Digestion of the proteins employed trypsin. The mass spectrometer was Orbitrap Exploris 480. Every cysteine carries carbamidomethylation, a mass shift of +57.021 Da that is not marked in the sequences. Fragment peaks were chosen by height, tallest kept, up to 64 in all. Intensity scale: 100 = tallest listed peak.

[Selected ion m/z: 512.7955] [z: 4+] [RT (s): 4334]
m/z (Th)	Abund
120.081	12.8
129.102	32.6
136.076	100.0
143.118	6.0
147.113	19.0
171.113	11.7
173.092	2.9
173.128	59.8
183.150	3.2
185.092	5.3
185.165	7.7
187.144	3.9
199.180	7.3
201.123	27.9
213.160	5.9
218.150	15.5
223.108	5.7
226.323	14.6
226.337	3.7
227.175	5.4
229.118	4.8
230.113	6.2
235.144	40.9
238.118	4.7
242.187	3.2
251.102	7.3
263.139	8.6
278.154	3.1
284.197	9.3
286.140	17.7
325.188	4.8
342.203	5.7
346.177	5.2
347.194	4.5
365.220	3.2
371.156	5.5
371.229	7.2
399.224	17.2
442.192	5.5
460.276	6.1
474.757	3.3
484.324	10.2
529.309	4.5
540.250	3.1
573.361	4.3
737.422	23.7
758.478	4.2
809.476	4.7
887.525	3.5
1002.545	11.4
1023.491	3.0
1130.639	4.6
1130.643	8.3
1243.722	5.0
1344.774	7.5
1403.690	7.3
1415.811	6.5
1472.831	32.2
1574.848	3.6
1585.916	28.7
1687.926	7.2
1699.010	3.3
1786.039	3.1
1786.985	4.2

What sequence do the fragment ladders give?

Precursor m/z = 512.7955, charge = 4+, neutral mass = 2047.153 Da.

Starting from water plus a proton (19.018), the y series reads from the C-terminus:
y1 147.113: +128.095 = K
y2 218.150: +71.037 = A
y3 347.194: +129.044 = E
y4 460.276: +113.082 = L/I
y5 573.361: +113.085 = L/I
y7 758.478: +185.117 = possibly G + K (order not shown)
y8 887.525: +129.047 = E
y9 1002.545: +115.020 = D
y10 1130.643: +128.098 = K
y11 1243.722: +113.079 = L/I
y12 1344.774: +101.052 = T
y13 1415.811: +71.037 = A
y14 1472.831: +57.020 = G
y15 1585.916: +113.085 = L/I
y16 1699.010: +113.094 = L/I
y17 1786.039: +87.029 = S
Delta mass, final y ion to intact peptide (MH+): 262.12 = possibly V + Y (order not shown)

Reading, N- to C-terminus: <262.12>SLLGATLKDE<185.117>LLEAK (unresolved stretches are given as masses). L stands for leucine or isoleucine, which have the same mass.

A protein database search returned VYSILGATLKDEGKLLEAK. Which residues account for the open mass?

VY accounts for the 262.12 gap (calc. 262.132).
GK accounts for the 185.117 gap (calc. 185.116).
The whole peptide comes to 2047.157 Da, against 2047.153 measured.

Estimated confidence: high, 99%
Explained peaks: 129.102 y1-18, 136.076 imm(Y), 143.118 LG-28 internal, 147.113 y1, 171.113 LG internal, 173.092 AT internal, 199.180 IL-28 internal, 201.123 y2-17, 218.150 y2, 223.108 YS-28 internal, 227.175 IL internal, 230.113 GAT internal, 235.144 a2, 242.187 LK internal, 251.102 YS internal, 263.139 b2, 284.197 ILG internal, 347.194 y3, 371.229 y7-17^2, 460.276 y4, 529.309 y15^3, 573.361 y5, 758.478 y7, 887.525 y8, 1002.545 y9, 1130.643 y10, 1243.722 y11, 1344.774 y12, 1415.811 y13, 1472.831 y14, 1585.916 y15, 1699.010 y16, 1786.039 y17